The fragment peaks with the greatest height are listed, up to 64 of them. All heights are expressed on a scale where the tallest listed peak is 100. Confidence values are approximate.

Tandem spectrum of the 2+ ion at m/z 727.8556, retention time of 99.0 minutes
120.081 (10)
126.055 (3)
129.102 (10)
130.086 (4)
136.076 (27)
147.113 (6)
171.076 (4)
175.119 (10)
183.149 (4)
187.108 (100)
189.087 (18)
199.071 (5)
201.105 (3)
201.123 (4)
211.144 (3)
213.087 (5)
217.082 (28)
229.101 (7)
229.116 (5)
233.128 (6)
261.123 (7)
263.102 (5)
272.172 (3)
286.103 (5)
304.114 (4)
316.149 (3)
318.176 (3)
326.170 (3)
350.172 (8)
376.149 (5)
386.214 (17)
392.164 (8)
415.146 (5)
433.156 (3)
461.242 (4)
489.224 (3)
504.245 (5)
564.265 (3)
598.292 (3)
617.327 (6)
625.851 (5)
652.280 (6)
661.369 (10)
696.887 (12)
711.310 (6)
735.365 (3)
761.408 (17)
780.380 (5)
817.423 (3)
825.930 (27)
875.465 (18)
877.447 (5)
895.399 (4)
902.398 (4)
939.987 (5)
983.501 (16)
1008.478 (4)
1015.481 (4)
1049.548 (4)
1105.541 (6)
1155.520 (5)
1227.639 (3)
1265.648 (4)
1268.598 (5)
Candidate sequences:
1. LPDYKPYPMYPA, probability 0.99
Error: +1.0 ppm
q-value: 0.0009
Source protein: Cyclin-dependent kinase 5 (CDK5, Q00535)
Location: 233-244
Species: Homo sapiens
Precursor neutral mass: 1453.697 Da
Specificity: one end was not made by the enzyme
Explained peaks:
120.081 (10) = n/a
126.055 (3) = n/a
129.102 (10) = n/a
130.086 (4) = n/a
136.076 (27) = imm Y
147.113 (6) = n/a
171.076 (4) = n/a
175.119 (10) = n/a
183.149 (4) = a2
187.108 (100) = y2
189.087 (18) = n/a
199.071 (5) = n/a
201.105 (3) = n/a
201.123 (4) = n/a
211.144 (3) = b2
213.087 (5) = n/a
217.082 (28) = n/a
229.101 (7) = n/a
229.116 (5) = n/a
233.128 (6) = n/a
261.123 (7) = n/a
263.102 (5) = n/a
272.172 (3) = n/a
286.103 (5) = n/a
304.114 (4) = n/a
316.149 (3) = n/a
318.176 (3) = n/a
326.170 (3) = b3
350.172 (8) = y3
376.149 (5) = internal-PDY
386.214 (17) = n/a
392.164 (8) = internal-YPM
415.146 (5) = n/a
433.156 (3) = n/a
461.242 (4) = n/a
489.224 (3) = n/a
504.245 (5) = internal-PDYK
564.265 (3) = n/a
598.292 (3) = n/a
617.327 (6) = b5
625.851 (5) = n/a
652.280 (6) = internal-PYPMY
661.369 (10) = n/a
696.887 (12) = n/a
711.310 (6) = n/a
735.365 (3) = n/a
761.408 (17) = n/a
780.380 (5) = n/a
817.423 (3) = n/a
825.930 (27) = n/a
875.465 (18) = n/a
877.447 (5) = b7
895.399 (4) = n/a
902.398 (4) = n/a
939.987 (5) = n/a
983.501 (16) = n/a
1008.478 (4) = n/a
1015.481 (4) = n/a
1049.548 (4) = n/a
1105.541 (6) = b9
1155.520 (5) = n/a
1227.639 (3) = n/a
1265.648 (4) = n/a
1268.598 (5) = b10

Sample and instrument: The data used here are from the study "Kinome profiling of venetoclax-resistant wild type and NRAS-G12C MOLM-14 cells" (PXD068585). Species sampled: Homo sapiens. The sample: strain: MOLM-14; material: cells; genotype: NRAS G12C; extract: multiplexed kinase inhibitor bead enrichment. The proteins had been digested by trypsin. The measurements used Q Exactive HF as the mass spectrometer and HCD for fragmentation.